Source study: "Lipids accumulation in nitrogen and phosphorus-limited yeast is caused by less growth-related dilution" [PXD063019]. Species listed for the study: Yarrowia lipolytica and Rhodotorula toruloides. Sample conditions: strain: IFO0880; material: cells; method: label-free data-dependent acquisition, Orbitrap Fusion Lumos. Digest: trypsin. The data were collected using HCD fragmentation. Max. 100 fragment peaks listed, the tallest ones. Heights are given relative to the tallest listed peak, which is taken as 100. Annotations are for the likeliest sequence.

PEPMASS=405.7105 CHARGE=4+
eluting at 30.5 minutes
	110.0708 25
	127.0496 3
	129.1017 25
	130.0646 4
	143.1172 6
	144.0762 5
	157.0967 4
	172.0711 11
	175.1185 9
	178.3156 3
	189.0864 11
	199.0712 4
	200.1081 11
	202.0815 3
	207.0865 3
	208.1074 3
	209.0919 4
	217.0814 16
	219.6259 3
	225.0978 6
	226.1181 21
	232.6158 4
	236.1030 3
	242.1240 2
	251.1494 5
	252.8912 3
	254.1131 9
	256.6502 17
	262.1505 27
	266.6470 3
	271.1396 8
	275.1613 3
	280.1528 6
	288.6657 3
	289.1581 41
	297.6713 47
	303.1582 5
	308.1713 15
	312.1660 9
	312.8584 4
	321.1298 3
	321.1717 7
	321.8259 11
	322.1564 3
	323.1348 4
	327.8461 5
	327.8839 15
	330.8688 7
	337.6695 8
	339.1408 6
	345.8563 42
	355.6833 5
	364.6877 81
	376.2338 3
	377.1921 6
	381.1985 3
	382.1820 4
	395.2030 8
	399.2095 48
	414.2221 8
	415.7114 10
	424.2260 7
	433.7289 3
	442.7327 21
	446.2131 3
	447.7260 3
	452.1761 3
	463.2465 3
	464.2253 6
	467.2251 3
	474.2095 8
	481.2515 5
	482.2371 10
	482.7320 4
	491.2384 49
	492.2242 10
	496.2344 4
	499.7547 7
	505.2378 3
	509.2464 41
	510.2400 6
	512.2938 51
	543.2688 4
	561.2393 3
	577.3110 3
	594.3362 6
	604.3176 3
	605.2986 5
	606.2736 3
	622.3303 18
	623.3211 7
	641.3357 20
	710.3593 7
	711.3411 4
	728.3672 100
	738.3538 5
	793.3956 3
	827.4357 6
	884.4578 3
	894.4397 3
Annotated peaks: 110.0708: imm. H | 129.1017: int. GV-28 | 143.1172: a2 | 144.0762: int. NG-28 | 157.0967: int. GV | 172.0711: int. NG | 175.1185: y1 | 189.0864: int. SE-28 | 199.0712: int. SE-18 | 200.1081: y3(2+) | 202.0815: int. SN | 207.0865: int. HS-18 | 217.0814: int. SE | 225.0978: int. HS | 251.1494: int. LH | 256.6502: y4(2+) | 262.1505: y2 | 271.1396: int. NGV | 303.1582: b6-17(2+) | 308.1713: b3 | 312.1660: y5-18(2+) | 321.1298: int. HSN-18 | 321.1717: y5(2+) | 339.1408: int. HSN | 355.6833: y6-18(2+) | 364.6877: y6(2+) | 377.1921: b4-18 | 381.1985: y3-18 | 382.1820: y3-17 | 395.2030: b4 | 399.2095: y3 | 414.2221: y7(2+) | 433.7289: y8-18(2+) | 442.7327: y8(2+) | 467.2251: int. SELH | 481.2515: a5 | 491.2384: b5-18 | 492.2242: b5-17 | 499.7547: y9(2+) | 509.2464: b5 | 512.2938: y4 | 594.3362: a6 | 604.3176: b6-18 | 605.2986: b6-17 | 622.3303: b6 | 623.3211: y5-18 | 641.3357: y5 | 710.3593: y6-18 | 711.3411: y6-17 | 728.3672: y6 | 793.3956: b8 | 827.4357: y7 | 884.4578: y8
Top candidate: GLHSNINGVSELHSR
Confidence: confident, 99%
Mods: none | Monoisotopic mass: 1618.8176 Da | Intensity explained: 69% | Bonds covered: 12 of 14 | Precursor neutral mass: 1618.813 Da | Order not shown by the fragments: G1-H3